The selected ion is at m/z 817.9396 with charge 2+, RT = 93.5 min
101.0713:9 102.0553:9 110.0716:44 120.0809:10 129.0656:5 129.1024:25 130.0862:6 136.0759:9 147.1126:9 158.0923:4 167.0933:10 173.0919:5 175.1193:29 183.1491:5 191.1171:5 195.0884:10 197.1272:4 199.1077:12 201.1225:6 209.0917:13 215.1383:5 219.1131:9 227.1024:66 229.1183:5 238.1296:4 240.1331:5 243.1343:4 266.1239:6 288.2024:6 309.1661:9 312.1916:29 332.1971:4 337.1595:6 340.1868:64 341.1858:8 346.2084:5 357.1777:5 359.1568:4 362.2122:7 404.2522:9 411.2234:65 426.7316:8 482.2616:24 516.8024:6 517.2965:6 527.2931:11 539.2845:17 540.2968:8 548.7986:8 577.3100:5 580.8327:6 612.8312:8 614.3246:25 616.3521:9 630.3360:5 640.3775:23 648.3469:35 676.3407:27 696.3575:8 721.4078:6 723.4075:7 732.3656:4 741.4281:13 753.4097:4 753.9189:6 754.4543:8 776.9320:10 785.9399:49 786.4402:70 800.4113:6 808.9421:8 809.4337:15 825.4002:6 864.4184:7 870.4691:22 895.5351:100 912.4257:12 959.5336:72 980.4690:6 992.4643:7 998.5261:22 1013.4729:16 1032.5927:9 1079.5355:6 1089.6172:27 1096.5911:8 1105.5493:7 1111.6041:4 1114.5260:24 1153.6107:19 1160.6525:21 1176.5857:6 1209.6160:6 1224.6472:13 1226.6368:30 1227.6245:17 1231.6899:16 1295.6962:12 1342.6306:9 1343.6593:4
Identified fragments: internal AG-CO = 101.0713, a1 = 102.0553, imm H = 110.0716, internal AG = 129.0656, y1-NH3 = 158.0923, internal GH-CO = 167.0933, y1 = 175.1193, internal GH = 195.0884, a2 = 199.1077, b2-H2O = 209.0917, b2 = 227.1024, internal AGH = 266.1239, y2 = 288.2024, a3 = 312.1916, internal AAGH = 337.1595, b3 = 340.1868, b4 = 411.2234, b5 = 482.2616, y9-CH4SO^2 = 516.8024, b6 = 539.2845, y9^2 = 548.7986, y10^2 = 577.3100, y11-CH4SO^2 = 580.8327, y11^2 = 612.8312, y12-CH4SO^2 = 616.3521, y12^2 = 648.3469, b7 = 676.3407, y14^2 = 753.4097, precursor-CH4SO^2 = 785.9399, precursor-CH4SO^2+i = 786.4402, y8-CH4SO = 895.5351, y8 = 959.5336, y9-CH4SO = 1032.5927, y10-CH4SO = 1089.6172, y9 = 1096.5911, y10 = 1153.6107, y11-CH4SO = 1160.6525, y11 = 1224.6472, y12-CH4SO = 1231.6899, y12 = 1295.6962
Candidates:
  (+27.99)-TPIAAGHPSM(+15.99)NLLLR (leaning, 80%)
  (+27.99)-TPIAAGHP(+15.99)SMNLLLR (doubtful, 5%)
Too few site-determining ions to place the modification firmly.
Protein: Isocitrate dehydrogenase [NAD] subunit alpha, mitochondrial (Idh3a, Q9D6R2)
Observed mass: 1633.865 Da

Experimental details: The sample is from Mus musculus. Conditions of this sample: genotype: wild type; material: skeletal muscle; extract: integral membrane fraction (carbonate-extracted); time: adult. The proteins underwent trypsin digestion.